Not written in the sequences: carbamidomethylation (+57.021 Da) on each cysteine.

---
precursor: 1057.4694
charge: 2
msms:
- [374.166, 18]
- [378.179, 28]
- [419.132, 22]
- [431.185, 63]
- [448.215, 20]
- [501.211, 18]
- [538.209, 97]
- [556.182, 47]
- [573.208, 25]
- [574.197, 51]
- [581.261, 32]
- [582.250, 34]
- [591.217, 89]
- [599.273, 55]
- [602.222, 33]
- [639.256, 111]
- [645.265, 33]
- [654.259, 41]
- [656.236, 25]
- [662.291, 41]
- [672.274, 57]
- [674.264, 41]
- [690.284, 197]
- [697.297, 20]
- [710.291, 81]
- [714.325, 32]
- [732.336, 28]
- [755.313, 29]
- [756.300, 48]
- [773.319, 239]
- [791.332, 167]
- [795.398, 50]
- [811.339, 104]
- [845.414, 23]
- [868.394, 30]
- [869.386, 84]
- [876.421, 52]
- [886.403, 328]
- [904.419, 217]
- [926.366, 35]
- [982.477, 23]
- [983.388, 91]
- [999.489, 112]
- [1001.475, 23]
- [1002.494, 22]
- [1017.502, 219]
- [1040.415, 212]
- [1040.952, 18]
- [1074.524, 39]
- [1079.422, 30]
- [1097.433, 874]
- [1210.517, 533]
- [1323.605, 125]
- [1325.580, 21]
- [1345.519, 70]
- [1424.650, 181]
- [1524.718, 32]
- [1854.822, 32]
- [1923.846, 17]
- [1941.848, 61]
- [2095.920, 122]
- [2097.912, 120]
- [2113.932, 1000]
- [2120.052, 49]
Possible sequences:
#1 ATSNGCVTIIGGGDTATCCAK (confidence 0.99)
Bonds covered: 17 of 20; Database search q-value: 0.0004; Protein: Phosphoglycerate kinase 2 (Pgk2, P09041); Protein positions: 362-382; Precursor neutral mass: 2112.924 Da; Order not fixed by the main ion series: A1-T2, C19-K21
Matched peaks: 374.166 b4, 378.179 y3, 419.132 internal SNGC, 431.185 b5, 538.209 y4, 573.208 b6-H2O, 574.197 b6-NH3, 591.217 b6, 639.256 y5, 662.291 a7, 672.274 b7-H2O, 690.284 b7, 710.291 y6, 773.319 b8-H2O, 791.332 b8, 811.339 y7, 876.421 a9, 886.403 b9-H2O, 904.419 b9, 926.366 y8, 983.388 y9, 999.489 b10-H2O, 1017.502 b10, 1040.415 y10, 1074.524 b11, 1079.422 y11-H2O, 1097.433 y11, 1210.517 y12, 1323.605 y13, 1424.650 y14, 1854.822 y18, 1923.846 y19-H2O, 1941.848 y19, 2113.932 prec

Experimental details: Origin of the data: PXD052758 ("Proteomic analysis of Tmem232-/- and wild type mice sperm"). The sample was obtained from Mus musculus. Sample conditions: material: sperm from caudal epididymis; time: 8 weeks old; multiplexed genotypes: Tmem232 knockout and wild type. The protein sample was treated with trypsin for digestion. MS/MS acquired on timsTOF Pro. The peak lists were processed by MaxQuant, which moves fragments of known charge to their 1+ m/z.